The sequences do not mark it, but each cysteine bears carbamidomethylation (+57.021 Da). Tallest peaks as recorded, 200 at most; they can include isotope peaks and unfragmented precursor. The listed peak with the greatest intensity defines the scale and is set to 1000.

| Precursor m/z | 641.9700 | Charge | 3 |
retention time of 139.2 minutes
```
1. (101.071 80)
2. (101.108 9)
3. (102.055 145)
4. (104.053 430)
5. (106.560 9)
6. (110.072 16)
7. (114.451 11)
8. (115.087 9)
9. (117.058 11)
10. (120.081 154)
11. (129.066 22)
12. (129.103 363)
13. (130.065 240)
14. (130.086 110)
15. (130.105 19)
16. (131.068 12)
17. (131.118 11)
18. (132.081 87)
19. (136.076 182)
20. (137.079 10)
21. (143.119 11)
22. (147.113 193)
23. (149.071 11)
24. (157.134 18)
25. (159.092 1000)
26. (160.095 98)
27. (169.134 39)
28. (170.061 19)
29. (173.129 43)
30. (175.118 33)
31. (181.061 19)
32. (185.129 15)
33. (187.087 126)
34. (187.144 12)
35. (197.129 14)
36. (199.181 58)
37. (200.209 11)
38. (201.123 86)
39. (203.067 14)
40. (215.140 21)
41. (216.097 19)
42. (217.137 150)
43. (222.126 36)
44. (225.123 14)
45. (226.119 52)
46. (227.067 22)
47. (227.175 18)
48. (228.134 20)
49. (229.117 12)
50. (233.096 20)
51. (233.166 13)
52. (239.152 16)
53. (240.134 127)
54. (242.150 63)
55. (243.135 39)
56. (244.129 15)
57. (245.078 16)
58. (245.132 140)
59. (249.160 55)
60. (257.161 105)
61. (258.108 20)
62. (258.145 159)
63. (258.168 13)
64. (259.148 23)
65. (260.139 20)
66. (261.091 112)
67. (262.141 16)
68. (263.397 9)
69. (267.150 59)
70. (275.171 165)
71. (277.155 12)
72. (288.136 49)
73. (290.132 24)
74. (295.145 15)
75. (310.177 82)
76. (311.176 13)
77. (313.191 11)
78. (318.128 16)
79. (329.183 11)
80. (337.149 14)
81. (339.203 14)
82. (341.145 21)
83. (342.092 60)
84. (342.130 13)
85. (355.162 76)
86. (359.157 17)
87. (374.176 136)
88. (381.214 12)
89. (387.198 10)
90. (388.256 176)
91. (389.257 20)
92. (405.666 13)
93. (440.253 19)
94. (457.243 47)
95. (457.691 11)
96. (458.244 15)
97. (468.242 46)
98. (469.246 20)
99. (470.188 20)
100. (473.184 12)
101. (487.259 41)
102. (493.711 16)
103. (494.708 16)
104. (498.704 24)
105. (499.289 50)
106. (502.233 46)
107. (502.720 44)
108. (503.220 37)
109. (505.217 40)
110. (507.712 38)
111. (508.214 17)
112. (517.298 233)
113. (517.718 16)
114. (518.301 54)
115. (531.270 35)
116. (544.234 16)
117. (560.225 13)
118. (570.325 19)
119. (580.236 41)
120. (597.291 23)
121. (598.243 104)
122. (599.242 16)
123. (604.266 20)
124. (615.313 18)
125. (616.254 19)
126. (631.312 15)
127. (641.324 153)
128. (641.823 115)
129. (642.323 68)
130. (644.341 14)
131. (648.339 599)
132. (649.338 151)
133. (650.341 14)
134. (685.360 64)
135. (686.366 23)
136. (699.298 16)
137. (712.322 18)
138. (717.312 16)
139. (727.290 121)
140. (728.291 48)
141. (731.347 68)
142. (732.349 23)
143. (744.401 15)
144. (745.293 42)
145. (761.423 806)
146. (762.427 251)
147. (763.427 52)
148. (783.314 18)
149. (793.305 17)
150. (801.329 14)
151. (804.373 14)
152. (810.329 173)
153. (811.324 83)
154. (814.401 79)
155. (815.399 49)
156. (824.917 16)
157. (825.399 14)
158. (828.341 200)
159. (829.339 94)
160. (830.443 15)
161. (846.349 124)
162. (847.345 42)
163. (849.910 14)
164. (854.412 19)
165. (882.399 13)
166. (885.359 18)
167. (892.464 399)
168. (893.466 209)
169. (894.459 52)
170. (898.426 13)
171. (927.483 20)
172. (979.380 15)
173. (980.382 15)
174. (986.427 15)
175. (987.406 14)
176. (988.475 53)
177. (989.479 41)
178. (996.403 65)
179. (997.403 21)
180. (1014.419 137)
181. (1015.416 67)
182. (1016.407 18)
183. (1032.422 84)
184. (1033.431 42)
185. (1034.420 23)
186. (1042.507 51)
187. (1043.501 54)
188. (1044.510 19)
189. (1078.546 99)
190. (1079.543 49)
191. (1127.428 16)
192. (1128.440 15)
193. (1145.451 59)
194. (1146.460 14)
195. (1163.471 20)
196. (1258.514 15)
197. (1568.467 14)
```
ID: EN[Deamidated]DKQETWMLMELQK (confidence 0.90)
Calculated monoisotopic mass: 1922.8754 Da | Precursor error: +6.6 ppm | Cleavages seen: 10 of 14 | Protein match: Desmoplakin (DSP, P15924) | Location: 660-674 | Observed mass: 1922.888 Da | Residues whose order the peaks leave open: E1-N2, D3-Q5, E6-T7
Annotated peaks: [(101.071, "imm(Q)"), (101.108, "imm(K)"), (102.055, "a1"), (104.053, "imm(M)"), (129.103, "y1-H2O"), (130.086, "y1-NH3"), (130.105, "y1-H2O iso1"), (147.113, "y1"), (159.092, "imm(W)"), (160.095, "imm(W) iso1"), (215.140, "internal EL-CO"), (217.137, "internal ML-CO"), (225.123, "internal EL-H2O"), (227.067, "b2-H2O"), (233.096, "internal ME-CO"), (242.150, "internal LQ"), (243.135, "internal EL"), (244.129, "internal DK"), (245.078, "b2"), (245.132, "internal ML"), (257.161, "y2-H2O"), (258.108, "internal QE"), (258.145, "y2-NH3"), (259.148, "y2-NH3 iso1"), (260.139, "internal TW-CO"), (261.091, "internal ME"), (275.171, "y2"), (288.136, "internal TW"), (290.132, "internal WM-CO"), (318.128, "internal WM"), (342.092, "b3-H2O"), (359.157, "internal N[Deamidated]DK"), (374.176, "internal LME"), (381.214, "y6 2+"), (388.256, "y3"), (389.257, "y3 iso1"), (470.188, "b4-H2O"), (487.259, "internal LMEL"), (499.289, "y4-H2O"), (502.233, "internal MELQ"), (505.217, "internal MLME"), (507.712, "b8-H2O 2+"), (508.214, "b8-H2O 2+ iso1"), (517.298, "y4"), (518.301, "y4 iso1"), (598.243, "b5-H2O"), (599.242, "b5-H2O iso1"), (616.254, "b5"), (631.312, "y5-NH3"), (648.339, "y5"), (649.338, "y5 iso1"), (650.341, "y5 iso2"), (727.290, "b6-H2O"), (728.291, "b6-H2O iso1"), (744.401, "y6-NH3"), (761.423, "y6"), (762.427, "y6 iso1"), (763.427, "y6 iso2"), (828.341, "b7-H2O"), (829.339, "b7-H2O iso1"), (846.349, "b7"), (847.345, "b7 iso1"), (892.464, "y7"), (893.466, "y7 iso1"), (1014.419, "b8-H2O"), (1015.416, "b8-H2O iso1"), (1032.422, "b8"), (1033.431, "b8 iso1"), (1078.546, "y8"), (1079.543, "y8 iso1"), (1145.451, "b9-H2O"), (1146.460, "b9-H2O iso1"), (1163.471, "b9")]

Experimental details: Source organism: Homo sapiens. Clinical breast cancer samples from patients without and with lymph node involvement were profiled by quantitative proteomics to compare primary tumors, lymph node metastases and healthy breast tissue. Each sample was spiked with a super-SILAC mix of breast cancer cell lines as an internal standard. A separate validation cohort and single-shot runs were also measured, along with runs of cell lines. Recorded for this sample: material: cell line. Digestion: trypsin. Fragmentation technique: HCD.